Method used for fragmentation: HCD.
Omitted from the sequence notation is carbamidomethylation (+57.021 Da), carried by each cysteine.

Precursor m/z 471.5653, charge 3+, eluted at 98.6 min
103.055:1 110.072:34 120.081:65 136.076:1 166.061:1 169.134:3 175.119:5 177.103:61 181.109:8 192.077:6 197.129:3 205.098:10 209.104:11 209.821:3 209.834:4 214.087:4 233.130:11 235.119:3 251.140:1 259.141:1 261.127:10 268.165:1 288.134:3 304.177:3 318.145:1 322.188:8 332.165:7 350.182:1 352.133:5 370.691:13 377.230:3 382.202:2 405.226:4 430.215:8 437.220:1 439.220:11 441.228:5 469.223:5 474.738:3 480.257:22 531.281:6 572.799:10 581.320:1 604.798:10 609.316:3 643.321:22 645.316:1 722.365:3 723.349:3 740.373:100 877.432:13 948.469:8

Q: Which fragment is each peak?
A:
740.37,y6
120.08,imm. F
177.10,a2
110.07,imm. H
643.32,y5
480.26,y4
877.43,y7
370.69,y6(2+)
439.22,y7(2+)
209.10,AH internal
233.13,M(ox)L-CO internal
572.80,y10-CH4SO(2+)
604.80,y10(2+)
261.13,M(ox)L internal
205.10,b2
430.22,y7-H2O(2+)
322.19,LAH internal
948.47,y8
181.11,AH-CO internal
332.17,M(ox)LA internal
531.28,y9(2+)
175.12,y1
469.22,M(ox)LAH internal
352.13,b3
405.23,y3-H2O
723.35,y6-NH3
609.32,b6-CH4SO
474.74,y8(2+)
722.37,y6-H2O
235.12,HP internal
288.13,b3-CH4SO
259.14,y2-NH3
136.08,imm. Y
318.15,PYG internal

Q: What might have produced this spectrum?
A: GFM(ox)LAHPYGFTR [0.99]

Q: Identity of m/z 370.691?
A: Peak at m/z 370.691, assigned y6(2+): the last 6 residues (PYGFTR), charge 2+.